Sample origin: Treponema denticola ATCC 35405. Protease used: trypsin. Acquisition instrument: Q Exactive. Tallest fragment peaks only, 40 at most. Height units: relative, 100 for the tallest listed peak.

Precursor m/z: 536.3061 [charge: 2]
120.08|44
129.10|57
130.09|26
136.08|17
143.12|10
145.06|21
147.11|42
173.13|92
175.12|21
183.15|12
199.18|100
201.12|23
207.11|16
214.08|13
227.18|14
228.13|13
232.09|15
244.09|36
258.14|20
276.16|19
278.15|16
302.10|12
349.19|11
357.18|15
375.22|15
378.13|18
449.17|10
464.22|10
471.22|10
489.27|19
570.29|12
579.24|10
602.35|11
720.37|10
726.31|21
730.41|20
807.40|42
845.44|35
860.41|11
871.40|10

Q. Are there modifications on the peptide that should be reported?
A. No, nothing to report.

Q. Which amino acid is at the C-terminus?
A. The residue is lysine (K).

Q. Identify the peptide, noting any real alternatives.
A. LLDGALNVEK (confidence 99%)

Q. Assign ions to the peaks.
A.
129.10 → y1-H2O
130.09 → y1-NH3
147.11 → y1
199.18 → a2
227.18 → b2
244.09 → int(DGA)
258.14 → y2-H2O
276.16 → y2
357.18 → int(LDGA)
375.22 → y3
489.27 → y4
602.35 → y5
730.41 → y7
845.44 → y8

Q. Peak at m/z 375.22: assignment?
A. m/z 375.22 is identified as y3, representing the last 3 residues (VEK), charge 1+.

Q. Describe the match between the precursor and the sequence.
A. The mass error is +0.4 ppm, as the calculated m/z is 536.3059.